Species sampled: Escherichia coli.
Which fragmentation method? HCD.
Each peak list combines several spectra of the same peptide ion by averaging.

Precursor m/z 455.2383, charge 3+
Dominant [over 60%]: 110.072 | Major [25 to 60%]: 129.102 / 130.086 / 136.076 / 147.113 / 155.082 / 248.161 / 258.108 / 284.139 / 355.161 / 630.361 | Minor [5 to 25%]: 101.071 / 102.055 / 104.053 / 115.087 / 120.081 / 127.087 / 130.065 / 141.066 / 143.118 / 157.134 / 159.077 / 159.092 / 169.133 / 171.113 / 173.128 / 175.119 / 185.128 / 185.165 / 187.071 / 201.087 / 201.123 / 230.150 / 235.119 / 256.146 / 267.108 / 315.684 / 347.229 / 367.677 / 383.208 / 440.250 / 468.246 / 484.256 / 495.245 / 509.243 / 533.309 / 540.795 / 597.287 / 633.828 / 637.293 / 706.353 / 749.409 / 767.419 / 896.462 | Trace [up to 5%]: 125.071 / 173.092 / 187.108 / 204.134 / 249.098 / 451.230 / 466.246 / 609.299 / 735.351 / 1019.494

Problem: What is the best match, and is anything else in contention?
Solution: PGEAIEHPWVTK, 99%

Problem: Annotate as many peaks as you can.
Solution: 110.072 imm. H, 129.102 y1-H2O, 155.082 b2, 630.361 y5, 147.113 y1, 130.086 y1-NH3, 284.139 internal-PW, 248.161 y2, 355.161 b4, 258.108 internal-GEA, 187.071 internal-GE, 127.087 a2, 383.208 internal-PWV, 315.684 y5++, 347.229 y3, 157.134 internal-AI-CO, 533.309 y4, 256.146 internal-PW-CO, 102.055 imm. E, 159.077 internal-GE-CO, 597.287 b6, 896.462 y7, 267.108 internal-EH, 159.092 imm. W, 633.828 y11++, 468.246 b5, 230.150 y2-H2O, 367.677 b7++, 767.419 y6, 201.123 internal-VT, 173.128 internal-VT-CO, 185.128 internal-AI, 749.409 y6-H2O, 440.250 a5, 201.087 internal-EA, 540.795 y9++, 509.243 b9++, 235.119 internal-HP, 484.256 internal-PWVT, 609.299 b11++, 249.098 internal-EH-H2O, 451.230 internal-AIEH, 173.092 internal-EA-CO

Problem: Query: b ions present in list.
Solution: b2, b4, b5, b6, b7, b9 and b11.

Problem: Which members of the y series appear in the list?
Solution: y1, y2, y3, y4, y5, y6, y7, y9 and y11.

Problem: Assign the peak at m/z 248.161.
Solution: The peak at m/z 248.161 is y2: the last 2 residues (TK), charge 1+.